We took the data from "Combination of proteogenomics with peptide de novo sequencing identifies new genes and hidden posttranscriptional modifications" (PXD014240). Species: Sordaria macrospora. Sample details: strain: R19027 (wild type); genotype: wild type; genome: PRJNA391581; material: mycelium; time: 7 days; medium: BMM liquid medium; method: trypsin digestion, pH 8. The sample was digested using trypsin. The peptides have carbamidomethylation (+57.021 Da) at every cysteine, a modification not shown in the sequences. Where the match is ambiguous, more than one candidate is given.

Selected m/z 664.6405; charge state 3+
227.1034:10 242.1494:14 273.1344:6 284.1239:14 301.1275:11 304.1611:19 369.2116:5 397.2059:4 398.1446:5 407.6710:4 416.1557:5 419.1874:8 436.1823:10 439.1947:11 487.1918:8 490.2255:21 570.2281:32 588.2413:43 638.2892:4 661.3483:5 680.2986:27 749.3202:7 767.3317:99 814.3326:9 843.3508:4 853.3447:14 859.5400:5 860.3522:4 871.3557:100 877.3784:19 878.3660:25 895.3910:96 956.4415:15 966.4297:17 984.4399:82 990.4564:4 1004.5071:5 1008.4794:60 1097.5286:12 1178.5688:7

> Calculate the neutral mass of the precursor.
1990.900 Da [(m/z − 1.00728) × 3].

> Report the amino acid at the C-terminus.
The residue is glutamate (E).

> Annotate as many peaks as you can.
871.3557 = b8; 767.3317 = y6; 895.3910 = y7; 984.4399 = b9; 1008.4794 = y8; 588.2413 = b5; 570.2281 = b5-H2O; 680.2986 = y5; 878.3660 = y7-NH3; 490.2255 = y4; 877.3784 = y7-H2O; 304.1611 = y2; 966.4297 = b9-H2O; 956.4415 = a9; 284.1239 = PEG internal; 853.3447 = b8-H2O; 242.1494 = IQ internal; 1097.5286 = b10; 439.1947 = y7-H2O 2+; 301.1275 = b2; 436.1823 = b8 2+; 227.1034 = PE internal; 814.3326 = b7; 419.1874 = y3; 487.1918 = b4; 749.3202 = y6-H2O; 1178.5688 = y10; 273.1344 = a2; 398.1446 = b3-H2O; 416.1557 = b3; 397.2059 = PEGI internal; 990.4564 = y8-H2O; 407.6710 = b7 2+

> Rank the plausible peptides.
  HYDATPEGIIQSW[Trp->Kynurenin]ADRE - fairly high

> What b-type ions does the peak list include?
b2, b3, b4, b5, b7, b8, b9 and b10.